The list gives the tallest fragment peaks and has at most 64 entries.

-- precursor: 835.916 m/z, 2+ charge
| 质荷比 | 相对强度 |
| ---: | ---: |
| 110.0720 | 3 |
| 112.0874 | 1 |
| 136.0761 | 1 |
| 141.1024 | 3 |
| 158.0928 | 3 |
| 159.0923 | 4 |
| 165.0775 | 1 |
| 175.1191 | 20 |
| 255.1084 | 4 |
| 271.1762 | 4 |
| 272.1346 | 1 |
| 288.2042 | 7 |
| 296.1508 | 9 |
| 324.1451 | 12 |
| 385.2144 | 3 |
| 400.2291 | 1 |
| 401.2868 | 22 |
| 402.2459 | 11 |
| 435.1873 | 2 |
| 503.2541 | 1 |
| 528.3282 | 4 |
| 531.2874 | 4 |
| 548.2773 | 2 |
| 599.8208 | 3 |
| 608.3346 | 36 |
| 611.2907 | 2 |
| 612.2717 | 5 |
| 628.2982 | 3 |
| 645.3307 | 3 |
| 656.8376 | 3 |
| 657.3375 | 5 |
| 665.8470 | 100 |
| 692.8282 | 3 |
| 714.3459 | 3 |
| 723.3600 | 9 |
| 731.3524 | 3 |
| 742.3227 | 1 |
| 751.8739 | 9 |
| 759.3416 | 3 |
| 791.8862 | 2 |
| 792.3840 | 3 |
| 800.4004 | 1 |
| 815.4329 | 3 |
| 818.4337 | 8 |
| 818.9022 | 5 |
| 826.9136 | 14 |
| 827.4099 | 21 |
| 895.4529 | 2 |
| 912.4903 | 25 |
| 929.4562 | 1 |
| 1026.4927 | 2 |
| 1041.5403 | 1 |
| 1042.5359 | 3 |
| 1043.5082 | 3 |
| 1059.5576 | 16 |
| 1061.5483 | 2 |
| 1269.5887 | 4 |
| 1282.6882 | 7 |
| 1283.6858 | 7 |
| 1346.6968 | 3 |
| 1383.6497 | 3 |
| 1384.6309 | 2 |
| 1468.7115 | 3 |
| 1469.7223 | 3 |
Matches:
* APGN(deam)DRFPGLNENLR (99%)
PTMs: deamidation on N4
Formula: C71H111N23O24
Calculated mass: 1669.8172 Da
Cleavages seen: 13 of 14
Protein's organism: Homo sapiens
Observed mass: 1669.817 Da
Stretches of unproven order: G9-L10
Fragment matches: Imm-R-NH3 112.09; a2 141.10; y1-NH3 158.09; y1 175.12; y2-NH3 271.18; int. DR 272.13; y2 288.20; y3-NH3 385.21; y3 402.25; y4 531.29; y10-NH3^2+ 599.82; y10^2+ 608.33; b6 612.27; y5-NH3 628.30; y5 645.33; y11-H2O^2+ 656.84; y11-NH3^2+ 657.34; y11^2+ 665.85; y12-H2O^2+ 714.35; y12^2+ 723.36; a7 731.35; b7-NH3 742.32; y13^2+ 751.87; b7 759.34; y14-NH3^2+ 791.89; y14-NH3^2+ isotope 792.38; y14^2+ 800.40; y7 815.43; precursor-H2O^2+ 826.91; precursor-NH3^2+ 827.41; y8-NH3 895.45; y8 912.49; b10 1026.49; y9-H2O 1041.54; y9-NH3 1042.54; y9 1059.56; b12 1269.59

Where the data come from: The sample was sourced from Homo sapiens. Proteins were proteolysed with trypsin. Spectra were acquired by HCD fragmentation.